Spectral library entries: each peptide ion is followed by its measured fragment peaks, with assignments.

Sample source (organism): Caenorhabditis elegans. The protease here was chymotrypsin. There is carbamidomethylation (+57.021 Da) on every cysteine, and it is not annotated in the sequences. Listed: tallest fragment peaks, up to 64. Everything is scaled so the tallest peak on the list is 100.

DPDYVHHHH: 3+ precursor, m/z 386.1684
110.071 (Intensität 100) (immonium H)
112.087 (Intensität 6)
115.087 (Intensität 5)
127.087 (Intensität 5)
129.102 (Intensität 83)
130.086 (Intensität 6)
136.076 (Intensität 13) (immonium Y)
136.975 (Intensität 13)
147.112 (Intensität 10)
154.985 (Intensität 17)
155.082 (Intensität 5)
156.077 (Intensität 29) (y1)
165.055 (Intensität 4)
166.114 (Intensität 4)
171.113 (Intensität 5)
172.996 (Intensität 5)
175.119 (Intensität 16)
182.081 (Intensität 5)
185.092 (Intensität 8) (a2)
186.124 (Intensität 4)
201.124 (Intensität 6)
213.087 (Intensität 8) (b2)
214.989 (Intensität 44)
221.104 (Intensität 11)
230.961 (Intensität 5)
232.999 (Intensität 7)
239.114 (Intensität 9)
247.130 (Intensität 6)
248.972 (Intensität 33)
249.098 (Intensität 4)
251.103 (Intensität 11)
253.094 (Intensität 7)
257.198 (Intensität 3)
258.099 (Intensität 6)
266.983 (Intensität 23)
267.109 (Intensität 9)
268.177 (Intensität 4)
272.172 (Intensität 4)
273.162 (Intensität 8)
274.188 (Intensität 3)
275.126 (Intensität 36) (y2-H2O)
279.098 (Intensität 4)
293.077 (Intensität 5)
293.136 (Intensität 7) (y2)
306.120 (Intensität 7)
308.975 (Intensität 12)
324.131 (Intensität 9)
372.142 (Intensität 4)
376.151 (Intensität 3) (PDY internal)
394.174 (Intensität 8)
394.225 (Intensität 16)
409.220 (Intensität 6)
430.196 (Intensität 6) (y3)
430.288 (Intensität 4)
437.215 (Intensität 7)
451.230 (Intensität 7)
451.739 (Intensität 8)
486.305 (Intensität 5)
515.786 (Intensität 11)
529.311 (Intensität 5)
567.254 (Intensität 7) (y4)
657.332 (Intensität 4)
761.377 (Intensität 4)
872.415 (Intensität 3)
Confidence in the match: 98%

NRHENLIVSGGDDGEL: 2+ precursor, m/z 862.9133
169.134 (Intensität 5)
173.057 (Intensität 7)
182.081 (Intensität 6)
184.108 (Intensität 5)
185.165 (Intensität 5)
187.072 (Intensität 13)
195.077 (Intensität 6)
197.129 (Intensität 15)
212.103 (Intensität 40)
213.160 (Intensität 5)
230.077 (Intensität 8) (GGD internal)
243.134 (Intensität 23) (y2-H2O)
252.135 (Intensität 7)
254.125 (Intensität 9) (b2-NH3)
271.152 (Intensität 10) (b2)
283.177 (Intensität 10)
288.083 (Intensität 9) (GDD internal)
293.113 (Intensität 8)
293.161 (Intensität 16)
294.145 (Intensität 36)
302.098 (Intensität 8) (DGE internal)
310.213 (Intensität 8)
311.172 (Intensität 100)
317.109 (Intensität 14) (SGGD internal)
327.094 (Intensität 6)
345.104 (Intensität 13) (GGDD internal)
372.177 (Intensität 6)
379.235 (Intensität 4)
396.261 (Intensität 5)
402.126 (Intensität 5)
407.230 (Intensität 11)
408.211 (Intensität 6) (b3)
414.127 (Intensität 10)
424.256 (Intensität 24)
432.137 (Intensität 15)
471.147 (Intensität 7)
489.158 (Intensität 7)
513.158 (Intensität 6)
536.272 (Intensität 8)
537.253 (Intensität 13) (b4)
553.299 (Intensität 12)
600.191 (Intensität 11)
618.202 (Intensität 8)
634.271 (Intensität 8) (b5-NH3)
651.297 (Intensität 36) (b5)
682.342 (Intensität 6)
719.359 (Intensität 6)
736.385 (Intensität 48) (a6)
747.354 (Intensität 11) (b6-NH3)
764.381 (Intensität 72) (b6)
849.470 (Intensität 68) (a7)
860.438 (Intensität 11) (b7-NH3)
877.465 (Intensität 73) (b7)
948.538 (Intensität 55) (a8)
959.508 (Intensität 6) (b8-NH3)
976.533 (Intensität 47) (b8)
1035.570 (Intensität 10) (a9)
1045.553 (Intensität 10) (b9-H2O)
1063.565 (Intensität 9) (b9)
1120.587 (Intensität 8) (b10)
1177.610 (Intensität 5) (b11)
1292.634 (Intensität 10) (b12)
1407.664 (Intensität 11) (b13)
1464.686 (Intensität 9) (b14)
Confidence in the match: 99%